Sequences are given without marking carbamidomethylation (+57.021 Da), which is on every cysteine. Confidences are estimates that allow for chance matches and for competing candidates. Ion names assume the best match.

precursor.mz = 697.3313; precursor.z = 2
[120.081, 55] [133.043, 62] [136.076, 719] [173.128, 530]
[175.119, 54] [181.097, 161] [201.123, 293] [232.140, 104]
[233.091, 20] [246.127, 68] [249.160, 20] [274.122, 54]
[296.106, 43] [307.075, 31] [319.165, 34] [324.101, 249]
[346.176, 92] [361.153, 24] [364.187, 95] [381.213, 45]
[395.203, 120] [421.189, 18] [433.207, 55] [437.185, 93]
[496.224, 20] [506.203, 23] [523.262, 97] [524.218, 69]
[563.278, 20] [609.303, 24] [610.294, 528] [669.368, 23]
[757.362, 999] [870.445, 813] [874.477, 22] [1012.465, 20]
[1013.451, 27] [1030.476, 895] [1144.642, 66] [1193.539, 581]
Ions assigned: 175.119: y1 +R; 232.140: y2 +G; 395.203: y3 +Y; 523.262: y4 +Q; 610.294: y5 +S; 757.362: y6 +F; 870.445: y7 +L; 1030.476: y8 +C; 1193.539: y9 +Y; 201.123: b2 +SL; 364.187: b3 +Y; 524.218: b4 +C; 1012.465: y8-H2O; 1013.451: y8-NH3; 346.176: b3-H2O; 506.203: b4-H2O; 173.128: a2; 496.224: a4; 246.127: internal CL-CO; 274.122: internal CL; 296.106: internal YC-CO; 324.101: internal YC; 421.189: internal CLF; 437.185: internal LYC; 120.081: imm(F); 133.043: imm(C(cam)); 136.076: imm(Y)
Putative peptide: SLYCLFSQYGR
Estimated probability: 99%
Chemical formula: C63H92N16O18S | Error: -1.1 ppm | Share of listed intensity explained: 92% | Backbone bonds with an ion: 9 of 10 | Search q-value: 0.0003 | Precursor neutral mass: 1392.648 Da

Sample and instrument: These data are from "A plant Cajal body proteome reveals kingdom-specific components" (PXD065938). The sample was obtained from Nicotiana benthamiana. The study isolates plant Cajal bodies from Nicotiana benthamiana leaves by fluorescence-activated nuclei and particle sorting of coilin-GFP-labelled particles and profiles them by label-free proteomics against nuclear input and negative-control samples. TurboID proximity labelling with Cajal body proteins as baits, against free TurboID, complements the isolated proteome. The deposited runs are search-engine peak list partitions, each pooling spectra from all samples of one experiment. Cleaved with trypsin. Fragment peaks have been charge-reduced to 1+ wherever their charge could be determined.